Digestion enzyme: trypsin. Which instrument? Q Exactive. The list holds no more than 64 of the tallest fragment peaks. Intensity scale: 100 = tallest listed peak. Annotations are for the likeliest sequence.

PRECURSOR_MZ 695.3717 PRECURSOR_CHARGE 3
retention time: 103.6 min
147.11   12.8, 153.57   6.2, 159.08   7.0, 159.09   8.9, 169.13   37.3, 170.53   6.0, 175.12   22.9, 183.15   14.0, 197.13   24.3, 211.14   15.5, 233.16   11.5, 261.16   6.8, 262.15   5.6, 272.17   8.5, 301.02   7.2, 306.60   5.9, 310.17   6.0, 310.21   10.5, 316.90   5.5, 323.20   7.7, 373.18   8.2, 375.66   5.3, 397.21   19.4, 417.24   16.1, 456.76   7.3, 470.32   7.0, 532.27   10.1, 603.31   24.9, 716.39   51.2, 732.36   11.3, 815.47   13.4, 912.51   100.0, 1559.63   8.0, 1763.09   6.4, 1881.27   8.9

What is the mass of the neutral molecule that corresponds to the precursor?
The neutral mass is 2083.093 Da, from (m/z − 1.00728) × 3.

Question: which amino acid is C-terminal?
The residue is arginine (R).

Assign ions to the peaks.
[(175.12, "y1"), (417.24, "y3"), (532.27, "y4"), (716.39, "y6"), (815.47, "y7"), (912.51, "y8"), (456.76, "y8^2+"), (261.16, "b2"), (603.31, "b5"), (732.36, "b6"), (233.16, "a2"), (169.13, "internal VP-CO"), (183.15, "internal PL-CO"), (197.13, "internal VP"), (211.14, "internal PL"), (310.21, "internal PLV")]

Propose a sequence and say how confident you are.
LFQDVEMPLVPVLADIER - 99%

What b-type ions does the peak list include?
b2, b5 and b6.

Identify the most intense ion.
Assignment for m/z 912.51: y8, i.e. the last 8 residues (PVLADIER), charge 1+.

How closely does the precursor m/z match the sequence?
Using the theoretical m/z of 695.3747, one obtains an error of -4.4 ppm.

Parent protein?
DNA polymerase I (polA, A0A0K2GIU7), residues 472 to 489.